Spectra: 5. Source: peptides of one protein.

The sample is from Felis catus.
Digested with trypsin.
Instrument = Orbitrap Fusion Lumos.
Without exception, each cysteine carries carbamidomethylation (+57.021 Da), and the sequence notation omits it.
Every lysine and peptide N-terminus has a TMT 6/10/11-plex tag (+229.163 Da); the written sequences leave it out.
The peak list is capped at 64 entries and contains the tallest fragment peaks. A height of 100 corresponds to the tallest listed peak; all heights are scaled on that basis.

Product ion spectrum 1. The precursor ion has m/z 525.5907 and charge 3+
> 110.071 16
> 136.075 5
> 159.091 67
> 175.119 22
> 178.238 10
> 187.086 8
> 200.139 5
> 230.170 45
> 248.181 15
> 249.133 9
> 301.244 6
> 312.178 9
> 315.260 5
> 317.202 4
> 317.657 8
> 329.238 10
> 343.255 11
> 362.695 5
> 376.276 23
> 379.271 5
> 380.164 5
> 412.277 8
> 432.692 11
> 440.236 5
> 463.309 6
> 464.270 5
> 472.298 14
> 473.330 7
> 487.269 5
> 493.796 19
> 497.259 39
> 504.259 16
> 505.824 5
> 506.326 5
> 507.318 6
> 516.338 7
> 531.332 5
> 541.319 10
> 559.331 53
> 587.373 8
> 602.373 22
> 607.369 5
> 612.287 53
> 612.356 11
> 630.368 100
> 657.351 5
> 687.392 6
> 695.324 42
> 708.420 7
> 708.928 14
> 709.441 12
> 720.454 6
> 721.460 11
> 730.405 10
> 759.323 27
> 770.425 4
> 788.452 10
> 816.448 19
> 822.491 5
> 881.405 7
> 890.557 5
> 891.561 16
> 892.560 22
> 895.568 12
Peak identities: 110.07: immonium H; 159.09: immonium W; 175.12: y1+; 230.17: tag ion; 249.13: y4++; 312.18: y2+; 315.26: a1+; 343.26: b1+; 380.16: y6++; 440.24: y3+; 472.30: b2+; 497.26: y4+; 504.26: parent-CH4SO+++; 531.33: a3+; 541.32: b3-H2O+; 559.33: b3+; 602.37: a4+; 612.29: y5+; 612.36: b4-H2O+; 630.37: b4+; 695.32: y6-CH4SO+; 759.32: y6+; 788.45: a5+; 816.45: b5+; 881.41: y7-CH4SO+
Peptide: IESAWM[+15.9949]DGQHR (prob. 99%)

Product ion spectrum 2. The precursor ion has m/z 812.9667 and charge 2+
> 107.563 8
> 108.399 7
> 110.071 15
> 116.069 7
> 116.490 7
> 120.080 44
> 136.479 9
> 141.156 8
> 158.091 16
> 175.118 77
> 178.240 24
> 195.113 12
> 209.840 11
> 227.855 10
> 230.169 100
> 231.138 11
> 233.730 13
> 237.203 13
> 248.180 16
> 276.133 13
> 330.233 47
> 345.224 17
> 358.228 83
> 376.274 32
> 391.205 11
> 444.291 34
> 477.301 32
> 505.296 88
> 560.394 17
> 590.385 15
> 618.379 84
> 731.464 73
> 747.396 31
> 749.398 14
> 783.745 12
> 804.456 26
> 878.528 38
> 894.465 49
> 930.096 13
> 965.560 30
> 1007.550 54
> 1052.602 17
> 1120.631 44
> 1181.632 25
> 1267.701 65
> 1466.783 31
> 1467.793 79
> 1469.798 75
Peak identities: 120.08: immonium F; 158.09: y1-NH3+; 175.12: y1+; 230.17: tag ion; 330.23: a1+; 345.22: y3+; 358.23: b1+; 444.29: y4+; 477.30: a2+; 505.30: b2+; 590.39: a3+; 618.38: b3+; 731.46: b4+; 747.40: y7+; 804.46: parent-NH3++; 878.53: b5+; 894.47: y8+; 965.56: b6+; 1007.55: y9+; 1052.60: b7+; 1120.63: y10+; 1181.63: b8+; 1267.70: y11+
Peptide: QFLIFSSEVAVR (prob. 99%)

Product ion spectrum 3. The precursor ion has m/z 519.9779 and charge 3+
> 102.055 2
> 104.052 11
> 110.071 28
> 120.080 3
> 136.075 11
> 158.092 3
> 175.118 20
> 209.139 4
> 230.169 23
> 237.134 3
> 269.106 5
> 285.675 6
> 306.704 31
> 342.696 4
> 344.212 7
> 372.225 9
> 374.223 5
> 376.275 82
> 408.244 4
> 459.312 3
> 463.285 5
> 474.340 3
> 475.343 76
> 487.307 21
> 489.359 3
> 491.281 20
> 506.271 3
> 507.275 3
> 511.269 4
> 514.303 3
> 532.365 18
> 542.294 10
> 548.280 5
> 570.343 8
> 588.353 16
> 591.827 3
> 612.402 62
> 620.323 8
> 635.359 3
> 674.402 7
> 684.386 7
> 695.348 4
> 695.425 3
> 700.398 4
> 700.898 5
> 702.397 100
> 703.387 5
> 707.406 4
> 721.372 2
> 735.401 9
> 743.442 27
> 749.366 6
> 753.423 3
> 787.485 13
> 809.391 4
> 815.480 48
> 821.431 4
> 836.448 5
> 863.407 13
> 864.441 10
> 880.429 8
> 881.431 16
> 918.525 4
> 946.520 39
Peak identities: 104.05: immonium M; 110.07: immonium H; 209.14: HV-CO internal; 230.17: tag ion; 237.13: HV internal; 269.11: MH internal; 306.70: y3++; 372.23: y4++; 374.22: b2+; 376.28: y1+; 459.31: a3+; 475.34: y2+; 487.31: b3+; 514.30: parent-NH3+++; 542.29: b8++; 570.34: b4-H2O+; 588.35: b4+; 591.83: b9++; 612.40: y3+; 674.40: a5+; 684.39: b5-H2O+; 702.40: b5+; 743.44: y4+; 787.49: a6+; 815.48: b6+; 918.53: a7+; 946.52: b7+
Peptide: SGITNIMHVK (prob. 99%)

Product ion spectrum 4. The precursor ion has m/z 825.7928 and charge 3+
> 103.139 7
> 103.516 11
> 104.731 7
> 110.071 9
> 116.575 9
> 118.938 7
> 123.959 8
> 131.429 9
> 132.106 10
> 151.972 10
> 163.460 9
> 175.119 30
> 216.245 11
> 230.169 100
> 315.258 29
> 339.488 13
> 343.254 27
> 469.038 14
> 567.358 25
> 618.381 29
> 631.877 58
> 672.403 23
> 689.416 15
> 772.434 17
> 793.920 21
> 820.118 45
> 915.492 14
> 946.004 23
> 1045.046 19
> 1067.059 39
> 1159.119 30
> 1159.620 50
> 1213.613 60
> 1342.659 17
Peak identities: 175.12: y1+; 230.17: tag ion; 315.26: a1+; 343.25: b1+; 567.36: b6++; 618.38: b3+; 631.88: b7++; 672.40: y6+; 689.42: b4+; 772.43: b10-NH3++; 820.12: parent-NH3+++; 915.49: y8+; 946.00: b13++; 1045.05: b15++; 1067.06: y17++; 1213.61: y11+; 1342.66: y12+
Peptide: IFQASKEPNSNESPTVIR (prob. 99%)

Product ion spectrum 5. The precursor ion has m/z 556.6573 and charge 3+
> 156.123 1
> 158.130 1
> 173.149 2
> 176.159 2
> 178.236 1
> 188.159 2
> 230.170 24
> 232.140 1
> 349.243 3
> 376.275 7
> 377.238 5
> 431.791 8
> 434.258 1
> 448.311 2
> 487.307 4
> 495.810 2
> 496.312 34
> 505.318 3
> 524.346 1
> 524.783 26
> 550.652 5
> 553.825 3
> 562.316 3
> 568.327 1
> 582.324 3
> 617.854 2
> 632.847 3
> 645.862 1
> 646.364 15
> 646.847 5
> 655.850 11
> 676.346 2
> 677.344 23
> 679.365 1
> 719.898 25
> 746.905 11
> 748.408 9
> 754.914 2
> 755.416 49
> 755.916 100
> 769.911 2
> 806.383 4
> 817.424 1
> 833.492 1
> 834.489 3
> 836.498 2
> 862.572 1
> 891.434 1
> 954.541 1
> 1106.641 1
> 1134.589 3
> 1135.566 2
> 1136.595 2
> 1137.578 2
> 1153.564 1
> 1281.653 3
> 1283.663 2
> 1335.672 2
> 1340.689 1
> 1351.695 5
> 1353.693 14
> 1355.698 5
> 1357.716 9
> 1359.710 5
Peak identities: 230.17: tag ion; 349.24: a1+; 376.28: y1+; 377.24: b1+; 431.79: y3++; 434.26: b2+; 487.31: y2-H2O+; 496.31: y4++; 505.32: y2+; 550.65: parent-H2O+++; 553.83: y5++; 562.32: b3+; 582.32: b6++; 617.85: y6++; 646.36: y7++; 646.85: b7++; 677.34: b4+; 806.38: b5+; 862.57: y3+; 1106.64: y5+
Peptide: FGQDEKEK (prob. 99%)

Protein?
EGF-like domain-containing protein (LRP2, A0ABI8A380).